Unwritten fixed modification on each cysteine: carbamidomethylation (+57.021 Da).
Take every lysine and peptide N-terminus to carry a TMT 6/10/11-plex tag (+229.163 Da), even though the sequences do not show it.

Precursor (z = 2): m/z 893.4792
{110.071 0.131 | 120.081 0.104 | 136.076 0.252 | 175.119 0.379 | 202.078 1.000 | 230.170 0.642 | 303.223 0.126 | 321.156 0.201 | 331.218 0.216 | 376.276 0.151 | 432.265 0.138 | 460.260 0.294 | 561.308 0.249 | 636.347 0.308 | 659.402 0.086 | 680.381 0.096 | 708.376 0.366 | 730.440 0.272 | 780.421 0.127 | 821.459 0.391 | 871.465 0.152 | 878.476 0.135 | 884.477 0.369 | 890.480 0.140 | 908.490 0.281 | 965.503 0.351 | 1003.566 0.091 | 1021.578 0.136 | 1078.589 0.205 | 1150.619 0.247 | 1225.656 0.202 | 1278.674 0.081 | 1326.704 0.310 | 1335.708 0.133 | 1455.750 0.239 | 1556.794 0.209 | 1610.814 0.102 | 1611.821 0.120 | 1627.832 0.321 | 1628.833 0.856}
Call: TETFISLEQGIYR
Assignment confidence: 99%
Alternative assignments: none
Modified residues: only the fixed ones
Molecular formula: C78[13C]4H129N18[15N]O25
Theoretical neutral mass: 1784.9512 Da
Explained intensity: 65%
Cleavages seen: 11 of 12
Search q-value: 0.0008
Order not fixed by the main ion series: I11-Y12
Annotation:
230.170: tag ion
821.459: b5
175.119: y1
884.477: precursor-H2O++
708.376: b4
965.503: y8
1326.704: y11
636.347: y5
460.260: b2
908.490: b6
136.076: immonium Y
561.308: b3
1150.619: b8
1455.750: y12
331.218: b1
1078.589: y9
1225.656: y10
321.156: y2-NH3
890.480: b6-H2O
432.265: a2
1021.578: b7
878.476: y7
1335.708: b10
303.223: a1
120.081: immonium F
680.381: a4
1003.566: b7-H2O
1278.674: b9

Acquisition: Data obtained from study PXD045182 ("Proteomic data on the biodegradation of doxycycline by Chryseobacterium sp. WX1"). The biological material was derived from Chryseobacterium sp. P567. Sample details: strain: WX1; material: cells; time: 24 h; medium: doxycycline degradation medium. The protein sample was treated with trypsin for digestion. Instrument = Orbitrap Exploris 480; fragmentation = HCD.